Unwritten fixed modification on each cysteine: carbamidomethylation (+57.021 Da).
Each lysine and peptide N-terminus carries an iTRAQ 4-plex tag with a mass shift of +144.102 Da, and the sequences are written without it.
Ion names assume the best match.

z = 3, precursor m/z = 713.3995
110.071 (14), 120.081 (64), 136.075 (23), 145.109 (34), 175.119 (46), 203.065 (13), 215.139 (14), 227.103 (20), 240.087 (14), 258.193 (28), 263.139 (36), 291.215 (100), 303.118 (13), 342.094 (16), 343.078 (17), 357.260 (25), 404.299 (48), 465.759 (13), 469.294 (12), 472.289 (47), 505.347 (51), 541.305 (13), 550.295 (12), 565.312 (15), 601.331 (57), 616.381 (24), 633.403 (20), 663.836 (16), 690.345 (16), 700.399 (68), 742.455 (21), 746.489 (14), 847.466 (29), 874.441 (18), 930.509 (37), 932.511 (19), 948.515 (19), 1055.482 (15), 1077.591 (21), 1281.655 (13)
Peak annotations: 120.08 F immonium, 145.11 intact tag, 215.14 int. TI, 258.19 b1, 291.22 y1, 357.26 b2, 404.30 y2, 472.29 b3, 505.35 y3, 601.33 b4, 616.38 y4-NH3, 633.40 y4, 700.40 b5, 746.49 y5, 847.47 b6, 930.51 b7-H2O, 948.52 b7, 1077.59 y8
Leading candidate: LVN[+0.9840]EVFTIDDTLQTLK
Posterior probability: 99%
Molecular formula: C91[13C]6H160N20[15N]2O31
Monoisotopic mass: 2137.1762 Da
Share of listed intensity explained: 64%
From protein: Tektin-5 (Tekt5, G5E8A8)
Residues: 416-431
Organism: Mus musculus

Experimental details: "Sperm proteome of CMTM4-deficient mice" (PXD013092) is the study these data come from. The sample was sourced from Mus musculus. Proteins were proteolysed with trypsin. Instrument used: Q Exactive.